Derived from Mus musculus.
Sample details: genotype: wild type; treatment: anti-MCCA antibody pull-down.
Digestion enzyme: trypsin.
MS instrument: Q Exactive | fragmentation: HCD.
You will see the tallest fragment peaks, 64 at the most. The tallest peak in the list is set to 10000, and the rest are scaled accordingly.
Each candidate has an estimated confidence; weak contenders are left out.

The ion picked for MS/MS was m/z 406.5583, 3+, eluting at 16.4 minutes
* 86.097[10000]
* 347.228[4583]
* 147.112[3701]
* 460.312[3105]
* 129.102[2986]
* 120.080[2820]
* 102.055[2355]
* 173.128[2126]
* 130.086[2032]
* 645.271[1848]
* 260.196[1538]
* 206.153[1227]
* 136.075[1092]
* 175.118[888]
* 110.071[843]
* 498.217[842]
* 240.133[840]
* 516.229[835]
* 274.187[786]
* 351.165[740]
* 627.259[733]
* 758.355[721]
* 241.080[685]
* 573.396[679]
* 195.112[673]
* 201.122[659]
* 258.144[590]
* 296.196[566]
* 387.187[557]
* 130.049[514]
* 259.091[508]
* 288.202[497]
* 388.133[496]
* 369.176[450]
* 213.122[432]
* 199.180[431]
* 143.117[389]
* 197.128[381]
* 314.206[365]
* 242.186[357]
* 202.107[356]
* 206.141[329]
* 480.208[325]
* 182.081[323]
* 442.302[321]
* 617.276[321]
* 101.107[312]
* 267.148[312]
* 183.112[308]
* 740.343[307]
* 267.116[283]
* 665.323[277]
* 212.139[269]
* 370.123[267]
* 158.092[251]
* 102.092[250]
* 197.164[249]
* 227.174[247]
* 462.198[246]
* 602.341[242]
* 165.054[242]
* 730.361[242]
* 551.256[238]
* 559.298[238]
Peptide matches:
  KEEEELISLK (confidence 0.98)
Modifications: none | Formula: C53H92N12O20 | Mass error: -1.7 ppm | Bonds covered: 8 of 9 | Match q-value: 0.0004 | Protein: Troponin T, cardiac muscle (Tnnt2, P50752) | Organism: Mus musculus | Order not fixed by the main ion series: K1-E2
Peak labels:
| m/z | ion |
|---|---|
| 86.097 | imm L/I |
| 101.107 | a1 |
| 102.055 | imm E |
| 129.102 | y1-H2O |
| 130.086 | y1-NH3 |
| 147.112 | y1 |
| 173.128 | IS-CO internal |
| 183.112 | IS-H2O internal |
| 199.180 | LI-CO internal |
| 201.122 | IS internal |
| 227.174 | LI internal |
| 240.133 | b2-H2O |
| 241.080 | EE-H2O internal |
| 242.186 | y2-H2O |
| 258.144 | b2 |
| 259.091 | EE internal |
| 260.196 | y2 |
| 296.196 | LIS-H2O internal |
| 314.206 | LIS internal |
| 347.228 | y3 |
| 369.176 | b3-H2O |
| 370.123 | EEE-H2O internal |
| 387.187 | b3 |
| 388.133 | EEE internal |
| 442.302 | y4-H2O |
| 460.312 | y4 |
| 498.217 | b4-H2O |
| 516.229 | b4 |
| 573.396 | y5 |
| 617.276 | a5 |
| 627.259 | b5-H2O |
| 645.271 | b5 |
| 730.361 | a6 |
| 740.343 | b6-H2O |
| 758.355 | b6 |